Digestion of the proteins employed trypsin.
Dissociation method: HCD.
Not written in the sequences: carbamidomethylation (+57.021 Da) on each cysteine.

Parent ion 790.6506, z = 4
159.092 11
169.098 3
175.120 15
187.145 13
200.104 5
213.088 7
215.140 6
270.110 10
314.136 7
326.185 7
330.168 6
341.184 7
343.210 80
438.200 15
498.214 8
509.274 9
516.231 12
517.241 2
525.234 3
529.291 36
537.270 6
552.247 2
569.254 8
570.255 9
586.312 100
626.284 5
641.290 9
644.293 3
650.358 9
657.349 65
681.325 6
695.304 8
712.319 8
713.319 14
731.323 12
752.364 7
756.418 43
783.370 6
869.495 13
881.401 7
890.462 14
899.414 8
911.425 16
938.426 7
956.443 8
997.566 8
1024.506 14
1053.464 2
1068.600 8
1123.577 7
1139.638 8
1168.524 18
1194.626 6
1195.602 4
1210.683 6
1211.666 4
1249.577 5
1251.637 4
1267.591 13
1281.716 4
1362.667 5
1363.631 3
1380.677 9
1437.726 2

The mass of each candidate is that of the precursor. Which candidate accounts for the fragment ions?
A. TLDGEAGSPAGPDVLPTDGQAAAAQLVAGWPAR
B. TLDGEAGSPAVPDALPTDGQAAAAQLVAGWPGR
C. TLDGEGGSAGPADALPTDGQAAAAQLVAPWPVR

A; TLDGEAGSPAGPDVLPTDGQAAAAQLVAGWPAR. The matched b and y ions number 23 for A, 7 for B and 4 for C.

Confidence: confident, 99%
Assignments: y_1 (175.120), y_3 (343.210), y_4 (529.291), y_5 (586.312), y_6 (657.349), y_7 (756.418), y_8 (869.495), y_9 (997.566), y_10 (1068.600), y_11 (1139.638), y_12 (1210.683), y_13 (1281.716), y_18²⁺ (890.462), b_2 (215.140), b_3 (330.168), b_5 (516.231), b_7 (644.293), b_8 (731.323), b_10 (899.414), b_11 (956.443), b_13 (1168.524), b_14 (1267.591), b_15 (1380.677), y_3-NH3 (326.185), b_6-H2O (569.254), b_7-H2O (626.284), b_8-H2O (713.319), b_10-H2O (881.401), b_11-H2O (938.426), b_14-H2O (1249.577), b_15-H2O (1362.667), a_2 (187.145), internal PA (169.098), internal QA (200.104), internal PD (213.088), internal GPD (270.110), internal PTD (314.136), internal PAGPD (438.200), internal PAGPDV (537.270), internal PTDGQA (570.255), imm W (159.092)